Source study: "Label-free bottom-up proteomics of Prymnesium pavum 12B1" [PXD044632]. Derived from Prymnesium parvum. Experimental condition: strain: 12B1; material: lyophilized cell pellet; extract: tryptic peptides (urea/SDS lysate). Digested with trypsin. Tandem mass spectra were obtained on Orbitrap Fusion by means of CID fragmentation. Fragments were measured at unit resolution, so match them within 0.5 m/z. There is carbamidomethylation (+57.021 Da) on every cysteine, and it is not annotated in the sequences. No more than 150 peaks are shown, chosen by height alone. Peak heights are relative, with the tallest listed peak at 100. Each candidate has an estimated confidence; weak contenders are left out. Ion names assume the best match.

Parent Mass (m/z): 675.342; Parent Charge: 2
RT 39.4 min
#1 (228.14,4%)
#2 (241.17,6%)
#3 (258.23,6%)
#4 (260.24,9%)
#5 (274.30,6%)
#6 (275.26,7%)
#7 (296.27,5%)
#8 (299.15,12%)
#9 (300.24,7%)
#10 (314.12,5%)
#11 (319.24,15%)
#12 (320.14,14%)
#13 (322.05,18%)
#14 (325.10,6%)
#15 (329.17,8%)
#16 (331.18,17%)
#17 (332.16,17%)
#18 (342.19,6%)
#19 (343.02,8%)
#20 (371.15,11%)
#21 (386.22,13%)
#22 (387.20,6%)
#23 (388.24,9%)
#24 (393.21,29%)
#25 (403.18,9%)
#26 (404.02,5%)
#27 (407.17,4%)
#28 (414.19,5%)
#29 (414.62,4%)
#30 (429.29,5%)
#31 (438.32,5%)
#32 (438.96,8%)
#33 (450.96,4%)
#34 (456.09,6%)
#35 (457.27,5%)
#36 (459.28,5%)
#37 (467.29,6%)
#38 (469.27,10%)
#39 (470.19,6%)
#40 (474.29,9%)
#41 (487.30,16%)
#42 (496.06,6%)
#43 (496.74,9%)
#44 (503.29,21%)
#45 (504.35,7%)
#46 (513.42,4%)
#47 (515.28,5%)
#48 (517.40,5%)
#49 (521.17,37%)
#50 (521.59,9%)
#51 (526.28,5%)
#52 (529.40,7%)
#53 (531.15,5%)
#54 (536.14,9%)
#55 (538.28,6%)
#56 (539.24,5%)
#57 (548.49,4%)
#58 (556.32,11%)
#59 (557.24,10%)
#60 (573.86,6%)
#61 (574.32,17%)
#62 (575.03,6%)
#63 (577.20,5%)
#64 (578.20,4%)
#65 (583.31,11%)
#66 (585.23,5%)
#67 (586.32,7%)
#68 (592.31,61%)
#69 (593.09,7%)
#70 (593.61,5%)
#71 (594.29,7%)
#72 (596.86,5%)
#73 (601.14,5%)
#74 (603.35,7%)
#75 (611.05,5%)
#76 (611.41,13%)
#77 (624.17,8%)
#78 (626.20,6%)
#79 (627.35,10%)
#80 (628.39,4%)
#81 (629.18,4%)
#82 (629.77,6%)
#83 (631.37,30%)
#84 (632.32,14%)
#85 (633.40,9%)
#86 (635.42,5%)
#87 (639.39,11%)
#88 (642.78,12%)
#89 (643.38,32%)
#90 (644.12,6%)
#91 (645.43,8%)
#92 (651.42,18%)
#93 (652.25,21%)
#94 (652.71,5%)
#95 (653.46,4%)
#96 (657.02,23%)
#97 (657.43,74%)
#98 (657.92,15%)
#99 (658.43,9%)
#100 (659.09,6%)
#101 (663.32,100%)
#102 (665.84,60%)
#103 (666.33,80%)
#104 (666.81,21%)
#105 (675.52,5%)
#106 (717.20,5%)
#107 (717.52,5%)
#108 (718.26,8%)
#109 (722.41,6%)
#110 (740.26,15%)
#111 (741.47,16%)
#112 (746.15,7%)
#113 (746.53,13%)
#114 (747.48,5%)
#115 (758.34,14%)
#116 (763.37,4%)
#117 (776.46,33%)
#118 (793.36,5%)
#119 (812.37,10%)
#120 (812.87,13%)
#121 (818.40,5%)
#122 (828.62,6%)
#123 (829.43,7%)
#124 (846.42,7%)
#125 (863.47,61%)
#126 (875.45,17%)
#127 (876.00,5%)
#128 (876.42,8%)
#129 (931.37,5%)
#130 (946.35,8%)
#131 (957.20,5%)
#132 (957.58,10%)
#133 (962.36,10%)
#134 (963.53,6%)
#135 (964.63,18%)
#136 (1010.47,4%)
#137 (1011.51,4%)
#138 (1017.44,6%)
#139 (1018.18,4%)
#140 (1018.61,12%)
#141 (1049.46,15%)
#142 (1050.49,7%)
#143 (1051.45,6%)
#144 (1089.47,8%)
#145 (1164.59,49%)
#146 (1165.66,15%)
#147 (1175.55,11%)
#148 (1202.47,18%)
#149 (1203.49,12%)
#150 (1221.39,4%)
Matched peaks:
mz,ion
322.05,y2
393.21,y3
521.17,y4
592.31,y5
663.32,y6
776.46,y7
863.47,y8
964.63,y9
583.31,y11(2+)
299.15,b3
386.22,b4
487.30,b5
758.34,b8
829.43,b9
957.58,b10
1175.55,b12
503.29,y4-H2O
846.42,y8-NH3
469.27,b5-H2O
556.32,b6-H2O
741.47,b8-NH3
812.37,b9-NH3
1010.47,b11-H2O
1011.51,b11-NH3
459.28,a5
574.32,b6 or y5-H2O
666.33,precursor-H2O(2+)
504.35,y4-H2O iso1
Top candidate: LANSTSIAAQAM(+15.99)R (prob. 99%)
PTMs: oxidation on M12; Formula: C54H96N18O20S; Calculated monoisotopic mass: 1348.6769 Da; Share of listed intensity explained: 35%; Bond coverage: 11 of 12; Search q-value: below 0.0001; Observed mass: 1348.669 Da; Order not shown by the fragments: L1-A2